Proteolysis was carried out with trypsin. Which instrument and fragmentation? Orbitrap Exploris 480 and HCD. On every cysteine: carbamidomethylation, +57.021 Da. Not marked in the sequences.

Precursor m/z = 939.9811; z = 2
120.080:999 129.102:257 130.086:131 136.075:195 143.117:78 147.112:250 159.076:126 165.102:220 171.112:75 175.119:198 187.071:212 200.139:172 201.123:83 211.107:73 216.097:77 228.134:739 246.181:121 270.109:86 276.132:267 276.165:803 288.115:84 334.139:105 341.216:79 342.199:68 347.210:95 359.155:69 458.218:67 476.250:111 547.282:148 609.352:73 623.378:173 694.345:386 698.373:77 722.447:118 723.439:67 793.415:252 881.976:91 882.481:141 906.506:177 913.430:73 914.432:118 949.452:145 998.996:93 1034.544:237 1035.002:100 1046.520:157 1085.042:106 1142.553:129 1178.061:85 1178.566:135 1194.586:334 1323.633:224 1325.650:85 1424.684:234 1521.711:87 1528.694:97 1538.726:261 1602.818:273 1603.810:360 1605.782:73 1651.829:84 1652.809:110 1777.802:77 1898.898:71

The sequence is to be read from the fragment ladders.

Precursor: m/z 939.9811; charge: 2+; neutral mass: 1877.948 Da.

y series, C-terminal end first, starting from the mass of water plus a proton (19.018):
y1 175.119: +156.101 = R
y2 276.165: +101.046 = T
y3 347.210: +71.045 = A
y4 476.250: +129.040 = E
y5 547.282: +71.032 = A
y6 694.345: +147.063 = F
y7 793.415: +99.070 = V
y8 906.506: +113.091 = L/I
y10 1194.586: +288.080 = maybe C(+57.02) + Q; order not shown
y11 1323.633: +129.047 = E
y12 1424.684: +101.051 = T
y13 1538.726: +114.042 = N
y14 1651.829: +113.103 = L/I
From the final y ion to the whole peptide (MH+): 227.13 = maybe A + R, or L/I + N, or Q + V; order not shown

b series | from N-terminus | start H+ (1.007):
b2 228.134: +227.127 = maybe A + R, or L/I + N, or Q + V; order not shown
b3 341.216: +113.082 = L/I

Partial sequence: <gap 227.127>LNTE<gap 288.080>LVFAEATR. I and L are not distinguished.

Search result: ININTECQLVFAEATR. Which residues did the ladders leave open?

IN accounts for the 227.127 gap (calc. 227.127).
C[+57.0215]Q accounts for the 288.080 gap (calc. 288.089).
The whole peptide comes to 1877.931 Da, against 1877.948 measured.

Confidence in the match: high, 90%
Peak assignments:
mz,ion
120.080,immonium F
175.119,y1
200.139,a2
211.107,b2-NH3
216.097,int. NT
228.134,b2
276.165,y2
341.216,b3
347.210,y3
476.250,y4
547.282,y5
694.345,y6
793.415,y7
906.506,y8
1034.544,y9
1194.586,y10
1323.633,y11
1424.684,y12
1521.711,y13-NH3
1538.726,y13
1603.810,b14
1651.829,y14